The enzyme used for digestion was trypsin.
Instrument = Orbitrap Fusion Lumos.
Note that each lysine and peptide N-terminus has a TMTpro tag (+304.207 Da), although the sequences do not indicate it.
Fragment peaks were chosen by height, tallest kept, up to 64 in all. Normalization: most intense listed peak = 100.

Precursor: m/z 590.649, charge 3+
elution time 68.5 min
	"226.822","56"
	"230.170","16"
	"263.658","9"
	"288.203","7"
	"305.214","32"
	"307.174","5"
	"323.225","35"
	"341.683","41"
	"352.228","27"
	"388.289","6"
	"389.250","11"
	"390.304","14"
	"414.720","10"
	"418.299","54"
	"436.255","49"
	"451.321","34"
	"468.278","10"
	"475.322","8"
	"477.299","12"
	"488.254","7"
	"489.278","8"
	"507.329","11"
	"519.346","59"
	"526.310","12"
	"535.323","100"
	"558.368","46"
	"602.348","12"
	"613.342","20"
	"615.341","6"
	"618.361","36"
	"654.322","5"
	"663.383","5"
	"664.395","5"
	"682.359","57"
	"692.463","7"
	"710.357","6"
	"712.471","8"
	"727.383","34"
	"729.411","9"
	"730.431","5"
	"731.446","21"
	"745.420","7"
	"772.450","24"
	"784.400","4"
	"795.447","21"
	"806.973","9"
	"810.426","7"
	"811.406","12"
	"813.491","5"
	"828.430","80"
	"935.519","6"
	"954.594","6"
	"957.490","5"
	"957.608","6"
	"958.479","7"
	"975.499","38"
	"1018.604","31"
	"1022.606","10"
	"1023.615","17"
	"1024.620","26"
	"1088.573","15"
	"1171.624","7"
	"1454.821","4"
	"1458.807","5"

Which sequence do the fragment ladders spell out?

In neutral form, the 3+ precursor at m/z 590.649 has a mass of 1768.925 Da.

y series from the C-terminal end, starting value H2O + H+ (19.018):
y2 288.203: +269.185 = a gap, perhaps L/I + R
y3 389.250: +101.047 = T
y4 526.310: +137.060 = H
y5 613.342: +87.032 = S
y6 727.383: +114.041 = N
y7 828.430: +101.047 = T
y8 975.499: +147.069 = F
Last y ion to whole peptide (MH+): 794.43 = a gap, left open

The b series goes from the N-terminus, and its starting value is a proton (1.007):
b1 436.255: +435.248 = M with the terminal +304.21
b2 535.323: +99.068 = V
b3 682.359: +147.036 = M(+15.99)
b4 795.447: +113.088 = L/I

Reading, N- to C-terminus: MVM[Oxidation]LFTNSHT<269.185> (unresolved stretches are given as masses). Any L could be I.

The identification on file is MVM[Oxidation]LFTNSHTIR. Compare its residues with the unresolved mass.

269.185: IR, 269.185 by calculation
Total: 1768.929 Da calculated, 1768.925 Da from the precursor.

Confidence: confident, 99%
Assignments: 288.203 y2 | 389.250 y3 | 526.310 y4 | 263.658 y4^2 | 613.342 y5 | 307.174 y5^2 | 727.383 y6 | 828.430 y7 | 414.720 y7^2 | 975.499 y8 | 488.254 y8^2 | 436.255 b1 | 535.323 b2 | 682.359 b3 | 795.447 b4 | 710.357 y6-NH3 | 810.426 y7-H2O | 811.406 y7-NH3 | 957.490 y8-H2O | 958.479 y8-NH3 | 1171.624 y10-CH4SO | 618.361 b3-CH4SO | 731.446 b4-CH4SO | 507.329 a2 | 305.214 cleaved tag